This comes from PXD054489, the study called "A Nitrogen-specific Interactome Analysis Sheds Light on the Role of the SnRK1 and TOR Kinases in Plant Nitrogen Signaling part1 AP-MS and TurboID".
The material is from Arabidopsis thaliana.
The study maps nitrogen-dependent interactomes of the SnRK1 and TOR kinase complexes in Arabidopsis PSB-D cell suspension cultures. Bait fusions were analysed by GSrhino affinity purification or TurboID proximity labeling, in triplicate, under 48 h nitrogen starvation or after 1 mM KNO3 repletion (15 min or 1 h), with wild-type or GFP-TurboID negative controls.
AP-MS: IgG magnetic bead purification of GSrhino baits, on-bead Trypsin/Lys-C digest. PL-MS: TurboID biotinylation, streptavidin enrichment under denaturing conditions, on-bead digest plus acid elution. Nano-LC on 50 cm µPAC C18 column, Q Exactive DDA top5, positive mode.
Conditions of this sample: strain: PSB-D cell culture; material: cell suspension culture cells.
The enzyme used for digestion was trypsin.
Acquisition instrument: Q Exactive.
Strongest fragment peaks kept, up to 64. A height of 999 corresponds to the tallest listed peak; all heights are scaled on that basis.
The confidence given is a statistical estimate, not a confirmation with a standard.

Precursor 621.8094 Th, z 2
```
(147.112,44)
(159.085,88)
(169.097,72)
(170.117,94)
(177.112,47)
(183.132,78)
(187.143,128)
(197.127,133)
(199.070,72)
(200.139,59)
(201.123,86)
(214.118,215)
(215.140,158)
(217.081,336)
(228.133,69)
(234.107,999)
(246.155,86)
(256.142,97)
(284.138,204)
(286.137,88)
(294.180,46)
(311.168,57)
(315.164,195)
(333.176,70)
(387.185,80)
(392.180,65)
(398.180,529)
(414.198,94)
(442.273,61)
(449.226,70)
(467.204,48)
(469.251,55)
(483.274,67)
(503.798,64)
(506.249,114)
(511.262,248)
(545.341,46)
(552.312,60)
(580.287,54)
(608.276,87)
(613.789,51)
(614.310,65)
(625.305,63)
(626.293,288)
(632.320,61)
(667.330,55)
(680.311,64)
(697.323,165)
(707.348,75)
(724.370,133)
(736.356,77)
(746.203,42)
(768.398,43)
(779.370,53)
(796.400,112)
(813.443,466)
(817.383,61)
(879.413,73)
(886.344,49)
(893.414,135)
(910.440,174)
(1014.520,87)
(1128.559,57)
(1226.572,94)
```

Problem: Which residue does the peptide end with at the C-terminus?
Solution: Asparagine [N].

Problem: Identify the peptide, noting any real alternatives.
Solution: {"VNPWNIDAVTN": 0.99}

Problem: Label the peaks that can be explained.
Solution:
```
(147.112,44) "?"
(159.085,88) "?"
(169.097,72) "?"
(170.117,94) "?"
(177.112,47) "?"
(183.132,78) "?"
(187.143,128) "?"
(197.127,133) "?"
(199.070,72) "?"
(200.139,59) "?"
(201.123,86) "?"
(214.118,215) "b2"
(215.140,158) "?"
(217.081,336) "y2-NH3"
(228.133,69) "?"
(234.107,999) "y2"
(246.155,86) "?"
(256.142,97) "?"
(284.138,204) "?"
(286.137,88) "DAV internal"
(294.180,46) "?"
(311.168,57) "b3"
(315.164,195) "y3-H2O"
(333.176,70) "y3"
(387.185,80) "y4-NH3"
(392.180,65) "?"
(398.180,529) "NPW internal"
(414.198,94) "NIDA internal"
(442.273,61) "?"
(449.226,70) "?"
(467.204,48) "?"
(469.251,55) "?"
(483.274,67) "?"
(503.798,64) "?"
(506.249,114) "?"
(511.262,248) "PWNI internal"
(545.341,46) "?"
(552.312,60) "?"
(580.287,54) "?"
(608.276,87) "?"
(613.789,51) "?"
(614.310,65) "y6-H2O"
(625.305,63) "?"
(626.293,288) "PWNID internal"
(632.320,61) "y6"
(667.330,55) "?"
(680.311,64) "?"
(697.323,165) "PWNIDA internal"
(707.348,75) "b6-NH3"
(724.370,133) "b6"
(736.356,77) "?"
(746.203,42) "?"
(768.398,43) "?"
(779.370,53) "?"
(796.400,112) "?"
(813.443,466) "?"
(817.383,61) "?"
(879.413,73) "?"
(886.344,49) "?"
(893.414,135) "b8-NH3"
(910.440,174) "b8"
(1014.520,87) "?"
(1128.559,57) "?"
(1226.572,94) "?"
```

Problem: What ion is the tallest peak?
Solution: For m/z 234.107, the assignment is y2: the last 2 residues (TN), charge 1+.